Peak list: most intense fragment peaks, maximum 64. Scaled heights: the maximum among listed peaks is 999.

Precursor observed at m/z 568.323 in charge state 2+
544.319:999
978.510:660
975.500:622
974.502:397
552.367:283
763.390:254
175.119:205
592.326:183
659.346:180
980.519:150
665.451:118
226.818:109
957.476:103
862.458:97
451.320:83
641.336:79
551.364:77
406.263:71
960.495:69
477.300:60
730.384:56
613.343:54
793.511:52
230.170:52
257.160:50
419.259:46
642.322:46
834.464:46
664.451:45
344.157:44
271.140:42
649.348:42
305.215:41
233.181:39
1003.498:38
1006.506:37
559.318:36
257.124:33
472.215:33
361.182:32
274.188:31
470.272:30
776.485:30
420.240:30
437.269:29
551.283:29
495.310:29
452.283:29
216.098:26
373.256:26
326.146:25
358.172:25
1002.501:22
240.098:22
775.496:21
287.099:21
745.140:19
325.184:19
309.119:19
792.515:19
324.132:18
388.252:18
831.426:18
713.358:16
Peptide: [TMTpro]-TAN[Deamidated]GNVVR (very strong, 99%)
Modifications: a TMTpro tag on the N-terminus and deamidation on N3
Formula: C41[13C]7H83N13[15N]2O16
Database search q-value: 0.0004
Measured neutral mass: 1134.631 Da
Interpreted peaks: 175.119 (y1), 274.188 (y2), 373.256 (y3), 544.319 (y5), 659.346 (y6), 730.384 (y7), 406.263 (b1), 477.300 (b2), 592.326 (b3), 649.348 (b4), 763.390 (b5), 862.458 (b6), 257.160 (y2-NH3), 470.272 (y4-NH3), 642.322 (y6-NH3), 713.358 (y7-NH3), 834.464 (a6), 559.318 (precursor-H2O^2), 271.140 (int GNV), 287.099 (int N[Deamidated]GN), 305.215 (tag ion)

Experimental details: Enzymatic digestion was performed using trypsin. What were the spectra measured on? Orbitrap Fusion Lumos.